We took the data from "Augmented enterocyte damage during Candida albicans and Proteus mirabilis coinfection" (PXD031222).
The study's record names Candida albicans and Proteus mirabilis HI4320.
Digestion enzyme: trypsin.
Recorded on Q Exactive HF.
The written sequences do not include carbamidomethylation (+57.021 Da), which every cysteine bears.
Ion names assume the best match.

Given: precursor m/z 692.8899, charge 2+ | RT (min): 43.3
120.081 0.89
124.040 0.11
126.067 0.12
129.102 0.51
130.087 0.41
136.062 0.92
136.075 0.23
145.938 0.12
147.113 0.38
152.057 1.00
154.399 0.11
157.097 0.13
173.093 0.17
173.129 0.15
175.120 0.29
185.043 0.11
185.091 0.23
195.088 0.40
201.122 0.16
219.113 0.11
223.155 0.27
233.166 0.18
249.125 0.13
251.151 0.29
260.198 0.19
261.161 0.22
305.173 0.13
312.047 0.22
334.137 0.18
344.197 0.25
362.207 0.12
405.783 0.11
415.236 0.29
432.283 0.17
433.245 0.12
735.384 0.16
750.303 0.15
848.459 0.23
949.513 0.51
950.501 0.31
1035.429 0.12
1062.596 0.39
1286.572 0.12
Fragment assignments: 175.120 = y1 +R | 735.384 = y6 | 848.459 = y7 +L | 949.513 = y8 +T | 1062.596 = y9 +L | 305.173 = b3-H2O
Peptide call: KGHLTLQMSTLR
Probability: 0.90
Not ruled out: none in contention
Precursor error: -0.3 ppm | Backbone bonds with an ion: 5 of 11 | From protein: Phenylalanine--tRNA ligase alpha subunit (pheS, B4ETL0) | Order not shown by the fragments: K1-H3, Q7-L11